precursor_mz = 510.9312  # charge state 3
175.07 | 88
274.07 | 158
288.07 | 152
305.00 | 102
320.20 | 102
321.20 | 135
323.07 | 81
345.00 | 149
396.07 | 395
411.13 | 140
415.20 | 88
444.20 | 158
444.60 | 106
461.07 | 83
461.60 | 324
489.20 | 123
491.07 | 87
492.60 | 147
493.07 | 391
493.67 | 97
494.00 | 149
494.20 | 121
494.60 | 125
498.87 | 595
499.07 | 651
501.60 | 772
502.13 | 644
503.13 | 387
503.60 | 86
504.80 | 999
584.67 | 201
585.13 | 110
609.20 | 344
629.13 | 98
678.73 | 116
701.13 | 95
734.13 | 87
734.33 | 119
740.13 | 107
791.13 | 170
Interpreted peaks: 175.07 y1 +R, 274.07 y2 +V, 345.00 y3 +A, 609.20 y5 +TY, 305.00 y5++, 740.13 y6 +M, 493.07 y8++ +ED, 791.13 b3 +(tmtpro)-K(glut)ED, 396.07 b3++, 461.60 b4++ +M, 629.13 b7++ +TYA, 678.73 b8++ +V, 584.67 b6-H2O++, 504.80 prec-H2O+++
Candidate: (tmtpro)-K(glut)EDMTYAVR
How sure: 0.90
Calculated mass: 1529.7720 Da
Matched intensity: 40%
Protein: Serine/arginine-rich splicing factor 1 (SRSF1, Q07955)
Residues: 165-173
Measured neutral mass: 1529.772 Da
Order not shown by the fragments: E2-D3, T5-Y6

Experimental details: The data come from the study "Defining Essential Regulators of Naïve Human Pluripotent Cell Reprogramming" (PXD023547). organism=Homo sapiens. Digestion was done with trypsin. The spectra come from Orbitrap Fusion Lumos, and fragmentation was by CID. Fragment m/z values are accurate only to about 0.5.